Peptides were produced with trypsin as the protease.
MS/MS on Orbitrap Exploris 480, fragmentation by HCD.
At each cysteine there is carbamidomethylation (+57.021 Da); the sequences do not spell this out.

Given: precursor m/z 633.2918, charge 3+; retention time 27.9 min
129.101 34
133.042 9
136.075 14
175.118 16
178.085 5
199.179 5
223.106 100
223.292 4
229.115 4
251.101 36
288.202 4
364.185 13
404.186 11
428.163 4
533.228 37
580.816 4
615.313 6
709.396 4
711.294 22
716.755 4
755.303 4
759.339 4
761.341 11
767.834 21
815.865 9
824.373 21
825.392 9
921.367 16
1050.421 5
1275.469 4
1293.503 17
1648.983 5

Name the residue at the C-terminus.
R = arginine.

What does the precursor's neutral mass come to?
M = (m/z − 1.00728) × 3 = 1896.854 Da.

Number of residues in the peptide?
Residues: 15.

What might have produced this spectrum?
SYLLKNEECEVENDR (99%)

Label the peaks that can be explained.
imm(C(cam)) (133.042), imm(Y) (136.075), y1 (175.118), a2 (223.106), internal EV (229.115), b2 (251.101), b3 (364.185), y3 (404.186), y4 (533.228), y11 2+ (711.294), y12-NH3 2+ (759.339), y6 (761.341), y12 2+ (767.834), y13-NH3 2+ (815.865), y13 2+ (824.373), y7 (921.367), y8 (1050.421), y10-H2O (1275.469), y10 (1293.503)

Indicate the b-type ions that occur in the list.
b2 and b3.